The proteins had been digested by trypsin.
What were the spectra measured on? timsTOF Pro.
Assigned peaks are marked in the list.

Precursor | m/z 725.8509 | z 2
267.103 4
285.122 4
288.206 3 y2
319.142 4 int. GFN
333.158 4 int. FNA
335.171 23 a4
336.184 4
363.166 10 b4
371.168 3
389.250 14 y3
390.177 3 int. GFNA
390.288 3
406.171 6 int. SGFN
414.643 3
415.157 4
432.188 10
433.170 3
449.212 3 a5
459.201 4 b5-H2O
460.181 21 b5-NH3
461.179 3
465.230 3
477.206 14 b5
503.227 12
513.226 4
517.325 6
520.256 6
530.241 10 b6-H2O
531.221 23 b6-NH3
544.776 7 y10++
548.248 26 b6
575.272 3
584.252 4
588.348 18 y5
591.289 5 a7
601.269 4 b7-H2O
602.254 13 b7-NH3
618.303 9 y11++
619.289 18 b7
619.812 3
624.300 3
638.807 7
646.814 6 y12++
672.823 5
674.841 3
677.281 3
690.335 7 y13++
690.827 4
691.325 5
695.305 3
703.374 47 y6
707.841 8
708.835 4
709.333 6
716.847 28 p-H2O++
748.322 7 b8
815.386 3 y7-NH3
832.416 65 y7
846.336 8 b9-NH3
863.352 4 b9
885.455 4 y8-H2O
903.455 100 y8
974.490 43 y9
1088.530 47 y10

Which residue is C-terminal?
Arginine, R.

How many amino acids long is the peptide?
A total of 14 residues.

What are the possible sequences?
* ASGFNAAEDAQTLR: high

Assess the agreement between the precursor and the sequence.
Expected m/z 725.8497; deviation +1.7 ppm.

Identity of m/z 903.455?
m/z 903.455, ion y8, the last 8 residues (AEDAQTLR), charge 1+.